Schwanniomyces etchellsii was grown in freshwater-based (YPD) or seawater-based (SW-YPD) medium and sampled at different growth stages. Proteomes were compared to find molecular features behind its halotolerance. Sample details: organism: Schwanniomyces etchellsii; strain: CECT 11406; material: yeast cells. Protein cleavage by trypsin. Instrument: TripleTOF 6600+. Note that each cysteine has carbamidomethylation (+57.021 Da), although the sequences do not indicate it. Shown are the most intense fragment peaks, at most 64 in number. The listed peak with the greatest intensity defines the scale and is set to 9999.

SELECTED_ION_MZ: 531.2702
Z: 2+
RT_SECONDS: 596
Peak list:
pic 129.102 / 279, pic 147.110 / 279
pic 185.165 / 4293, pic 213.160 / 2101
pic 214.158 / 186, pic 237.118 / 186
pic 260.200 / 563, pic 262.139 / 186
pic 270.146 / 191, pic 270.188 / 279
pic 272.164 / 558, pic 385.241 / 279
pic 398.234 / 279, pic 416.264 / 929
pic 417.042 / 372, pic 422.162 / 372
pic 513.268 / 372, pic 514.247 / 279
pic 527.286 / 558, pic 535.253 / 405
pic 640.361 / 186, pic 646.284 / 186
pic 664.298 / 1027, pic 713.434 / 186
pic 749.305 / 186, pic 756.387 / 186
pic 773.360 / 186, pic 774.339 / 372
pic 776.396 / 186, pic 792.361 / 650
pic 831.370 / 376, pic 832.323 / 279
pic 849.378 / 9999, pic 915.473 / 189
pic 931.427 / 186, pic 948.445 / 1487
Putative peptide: IVGQELCDK
Confidence: very high, 99%
PTMs: only the fixed ones | Chemical formula: C44H76N12O16S | Theoretical neutral mass: 1060.5223 Da | Mass error: +3.3 ppm | Share of listed intensity explained: 78% | Backbone bonds with an ion: 7 of 8 | Observed mass: 1060.526 Da
Fragment annotation: 849.38 y_7, 185.17 a_2, 213.16 b_2, 948.45 y_8, 664.30 y_5, 792.36 y_6, 527.29 b_5, 535.25 y_4, 831.37 y_7-H2O, 774.34 y_6-H2O, 129.10 y_1-H2O, 398.23 b_4, 931.43 y_8-NH3, 262.14 y_2, 640.36 b_6, 646.28 y_5-H2O